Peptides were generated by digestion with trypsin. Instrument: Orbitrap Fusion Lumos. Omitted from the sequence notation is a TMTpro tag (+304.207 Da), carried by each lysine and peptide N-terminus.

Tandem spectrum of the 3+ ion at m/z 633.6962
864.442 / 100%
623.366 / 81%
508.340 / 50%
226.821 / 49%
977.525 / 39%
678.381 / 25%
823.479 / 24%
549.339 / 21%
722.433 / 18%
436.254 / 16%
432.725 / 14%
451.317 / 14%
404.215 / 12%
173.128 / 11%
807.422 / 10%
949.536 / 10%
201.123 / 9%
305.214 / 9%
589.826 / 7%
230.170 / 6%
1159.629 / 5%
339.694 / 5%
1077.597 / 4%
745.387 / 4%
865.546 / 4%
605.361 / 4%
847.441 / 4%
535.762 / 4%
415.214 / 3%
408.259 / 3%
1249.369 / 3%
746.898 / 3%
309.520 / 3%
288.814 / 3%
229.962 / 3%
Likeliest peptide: MIEEGLVTVN(+0.98)GK, 0.99
Modifications: deamidation on N10
Chemical formula: C71[13C]14H145N15[15N]4O26S
Precursor error: -0.6 ppm
Matched intensity: 77%
Bond coverage: 11 of 11
Protein: Putative pseudouridylate synthase (Bd3264, Q6MIA3)
Position in protein: 1-12
Species: Bdellovibrio bacteriovorus
Order not shown by the fragments: none
Marked peaks: 173.128 = internal VT-CO; 201.123 = internal VT; 305.214 = intact tag; 408.259 = a(1)+; 415.214 = internal VTVN(+0.98); 436.254 = b(1)+; 451.317 = y(1)+; 508.340 = y(2)+; 549.339 = b(2)+; 623.366 = y(3)+; 678.381 = b(3)+; 722.433 = y(4)+; 807.422 = b(4)+; 823.479 = y(5)+; 864.442 = b(5)+; 949.536 = a(6)+; 977.525 = b(6)+; 1159.629 = b(8)-H2O+